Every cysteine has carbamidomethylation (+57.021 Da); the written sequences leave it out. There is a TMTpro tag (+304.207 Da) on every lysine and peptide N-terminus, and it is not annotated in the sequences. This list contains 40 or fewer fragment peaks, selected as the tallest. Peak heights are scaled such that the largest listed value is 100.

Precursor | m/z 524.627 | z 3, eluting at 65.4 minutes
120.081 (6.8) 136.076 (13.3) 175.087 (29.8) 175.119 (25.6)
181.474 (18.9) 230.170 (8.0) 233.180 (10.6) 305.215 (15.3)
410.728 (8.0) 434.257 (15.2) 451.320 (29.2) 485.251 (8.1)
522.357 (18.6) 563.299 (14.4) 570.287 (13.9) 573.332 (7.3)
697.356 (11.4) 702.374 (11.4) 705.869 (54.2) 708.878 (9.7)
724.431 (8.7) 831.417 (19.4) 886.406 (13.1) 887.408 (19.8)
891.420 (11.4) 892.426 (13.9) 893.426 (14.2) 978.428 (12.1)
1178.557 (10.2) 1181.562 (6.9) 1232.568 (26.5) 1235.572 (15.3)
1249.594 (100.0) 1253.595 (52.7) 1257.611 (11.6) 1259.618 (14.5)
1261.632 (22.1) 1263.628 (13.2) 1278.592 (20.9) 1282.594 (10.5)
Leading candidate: EREEW[Oxidation]AK (prob. 40%)
Fragment annotation:
120.081 (6.8) [unknown] 136.076 (13.3) [unknown] 175.087 (29.8) [unknown] 175.119 (25.6) [unknown]
181.474 (18.9) [unknown] 230.170 (8.0) [unknown] 233.180 (10.6) [unknown] 305.215 (15.3) [cleaved tag]
410.728 (8.0) [unknown] 434.257 (15.2) [b1] 451.320 (29.2) [y1] 485.251 (8.1) [unknown]
522.357 (18.6) [y2] 563.299 (14.4) [unknown] 570.287 (13.9) [unknown] 573.332 (7.3) [b2-NH3]
697.356 (11.4) [unknown] 702.374 (11.4) [b3-NH3] 705.869 (54.2) [unknown] 708.878 (9.7) [unknown]
724.431 (8.7) [y3] 831.417 (19.4) [b4-NH3] 886.406 (13.1) [unknown] 887.408 (19.8) [unknown]
891.420 (11.4) [unknown] 892.426 (13.9) [unknown] 893.426 (14.2) [unknown] 978.428 (12.1) [unknown]
1178.557 (10.2) [unknown] 1181.562 (6.9) [unknown] 1232.568 (26.5) [unknown] 1235.572 (15.3) [unknown]
1249.594 (100.0) [unknown] 1253.595 (52.7) [unknown] 1257.611 (11.6) [unknown] 1259.618 (14.5) [unknown]
1261.632 (22.1) [unknown] 1263.628 (13.2) [unknown] 1278.592 (20.9) [unknown] 1282.594 (10.5) [unknown]

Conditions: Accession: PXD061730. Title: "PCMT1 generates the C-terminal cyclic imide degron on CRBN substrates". The study's record names Homo sapiens and Mus musculus. The sample: run type: fraction series; material: hippocampus; tmt channels: wild type and Crbn knockout mice (4 each); fraction: 14. Enzymatic digestion was performed using trypsin. Run on Orbitrap Eclipse, fragmented with HCD.